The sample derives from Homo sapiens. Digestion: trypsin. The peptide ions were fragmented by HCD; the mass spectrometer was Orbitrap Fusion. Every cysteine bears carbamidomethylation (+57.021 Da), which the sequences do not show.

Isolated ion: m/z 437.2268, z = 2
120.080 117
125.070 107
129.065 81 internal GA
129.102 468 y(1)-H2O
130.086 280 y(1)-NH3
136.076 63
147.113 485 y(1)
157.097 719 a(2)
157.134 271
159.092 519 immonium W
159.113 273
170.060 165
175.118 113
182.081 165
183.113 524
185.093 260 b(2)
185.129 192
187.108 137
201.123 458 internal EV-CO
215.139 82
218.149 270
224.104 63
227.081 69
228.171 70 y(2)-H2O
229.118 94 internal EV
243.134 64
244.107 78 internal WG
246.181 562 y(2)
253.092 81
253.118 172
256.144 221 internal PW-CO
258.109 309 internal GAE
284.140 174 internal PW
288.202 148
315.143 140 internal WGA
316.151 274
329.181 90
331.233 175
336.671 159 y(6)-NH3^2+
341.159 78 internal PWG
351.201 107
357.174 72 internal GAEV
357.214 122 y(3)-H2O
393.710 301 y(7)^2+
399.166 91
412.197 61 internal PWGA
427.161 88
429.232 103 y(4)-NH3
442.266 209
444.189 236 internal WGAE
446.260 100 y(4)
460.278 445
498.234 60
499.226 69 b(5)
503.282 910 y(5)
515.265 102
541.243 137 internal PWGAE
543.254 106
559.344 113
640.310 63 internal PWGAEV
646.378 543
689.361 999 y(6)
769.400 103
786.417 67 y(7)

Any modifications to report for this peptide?
No, none to report.

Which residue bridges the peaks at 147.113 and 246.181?
The distance between the peaks is 99.068, which fits the residue mass of valine (V), 99.068.

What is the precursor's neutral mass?
Using (m/z − 1.00728) × 2, the mass is 872.439 Da.

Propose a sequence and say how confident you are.
#1 SPWGAEVK | secure, 99%

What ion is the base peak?
Peak at m/z 689.361, assigned y(6): the last 6 residues (WGAEVK), charge 1+.

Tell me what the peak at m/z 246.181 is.
m/z 246.181 is labelled y(2), which refers to the last 2 residues (VK), charge 1+.

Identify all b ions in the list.
b2 and b5.